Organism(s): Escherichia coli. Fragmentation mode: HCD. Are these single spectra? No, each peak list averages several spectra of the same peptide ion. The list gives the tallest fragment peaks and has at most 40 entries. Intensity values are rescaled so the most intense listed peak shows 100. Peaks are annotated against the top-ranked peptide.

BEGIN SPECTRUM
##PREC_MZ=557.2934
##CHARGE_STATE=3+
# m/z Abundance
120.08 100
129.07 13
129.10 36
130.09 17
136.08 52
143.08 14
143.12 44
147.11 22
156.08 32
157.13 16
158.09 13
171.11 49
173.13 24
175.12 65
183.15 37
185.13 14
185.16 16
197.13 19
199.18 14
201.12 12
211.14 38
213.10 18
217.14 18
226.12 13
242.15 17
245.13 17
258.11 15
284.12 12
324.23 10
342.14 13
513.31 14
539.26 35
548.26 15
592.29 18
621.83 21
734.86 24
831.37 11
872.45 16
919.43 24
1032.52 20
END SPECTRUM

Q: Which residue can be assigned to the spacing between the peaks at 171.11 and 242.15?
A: A residue mass of 71.04, that of alanine (A), matches the observed gap of 71.04.

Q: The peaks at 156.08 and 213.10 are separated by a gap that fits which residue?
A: The spacing comes out at 57.02. That corresponds to glycine (G), residue mass 57.02.

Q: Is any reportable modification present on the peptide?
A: No, there is none to report.

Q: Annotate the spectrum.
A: 156.08 [y1]; 213.10 [y2]; 342.14 [y3]; 592.29 [y5]; 919.43 [y8]; 1032.52 [y9]; 621.83 [y11++]; 171.11 [b2]; 242.15 [b3]; 831.37 [y7-NH3]; 143.12 [a2]; 258.11 [AGE internal]; 284.12 [GEP internal]; 324.23 [PLL internal]

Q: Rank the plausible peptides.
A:
  VAAGEPLLAQQHIEGH, 99%

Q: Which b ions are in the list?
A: b2 and b3.

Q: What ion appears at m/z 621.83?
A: What appears at m/z 621.83 is y11++, namely the last 11 residues (PLLAQQHIEGH), charge 2+.

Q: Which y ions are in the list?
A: y1, y2, y3, y5, y8, y9 and y11.